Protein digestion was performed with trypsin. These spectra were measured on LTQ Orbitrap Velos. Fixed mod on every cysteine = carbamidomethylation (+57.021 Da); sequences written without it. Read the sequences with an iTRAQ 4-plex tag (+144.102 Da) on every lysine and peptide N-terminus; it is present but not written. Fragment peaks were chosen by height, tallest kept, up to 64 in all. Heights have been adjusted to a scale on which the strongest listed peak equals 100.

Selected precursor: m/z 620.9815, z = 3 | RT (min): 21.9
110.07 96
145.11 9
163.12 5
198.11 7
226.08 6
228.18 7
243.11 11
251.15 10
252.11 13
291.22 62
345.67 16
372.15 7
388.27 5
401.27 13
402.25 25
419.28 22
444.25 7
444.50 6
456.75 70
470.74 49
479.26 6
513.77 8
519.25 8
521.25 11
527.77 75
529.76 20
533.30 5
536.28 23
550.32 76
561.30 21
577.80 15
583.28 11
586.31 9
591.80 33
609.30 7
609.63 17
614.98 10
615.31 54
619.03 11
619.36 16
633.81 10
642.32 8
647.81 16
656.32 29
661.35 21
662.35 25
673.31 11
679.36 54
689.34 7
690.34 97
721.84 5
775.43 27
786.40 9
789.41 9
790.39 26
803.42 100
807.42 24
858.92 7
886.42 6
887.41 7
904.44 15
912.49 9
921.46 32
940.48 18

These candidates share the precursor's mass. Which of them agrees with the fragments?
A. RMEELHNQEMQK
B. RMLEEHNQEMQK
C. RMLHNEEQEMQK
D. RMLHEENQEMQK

A, i.e. RMEELHNQEMQK.

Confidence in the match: high
Peak annotations: H immonium (110.07), NQ internal (243.11), LH internal (251.15), HN internal (252.11), y(1) (291.22), b(4)++ (345.67), NQE internal (372.15), y(2)-H2O (401.27), y(2)-NH3 (402.25), y(2) (419.28), b(6)++ (470.74), b(7)-NH3++ (519.25), y(7)-NH3++ (521.25), b(7)++ (527.77), y(7)++ (529.76), a(3) (533.30), y(3) (550.32), b(3) (561.30), y(8)-NH3++ (577.80), b(8)-NH3++ (583.28), y(8)++ (586.31), b(8)++ (591.80), precursor-H2O+++ (614.98), precursor-NH3+++ (615.31), b(9)-NH3++ (647.81), b(9)++ (656.32), y(4)-H2O (661.35), a(4) (662.35), b(4)-NH3 (673.31), y(4) (679.36), b(4) (690.34), b(10)++ (721.84), a(5) (775.43), b(5)-NH3 (786.40), y(5)-H2O (789.41), y(5)-NH3 (790.39), b(5) (803.42), y(5) (807.42), y(6)-NH3 (904.44), a(6) (912.49), y(6) (921.46), b(6) (940.48)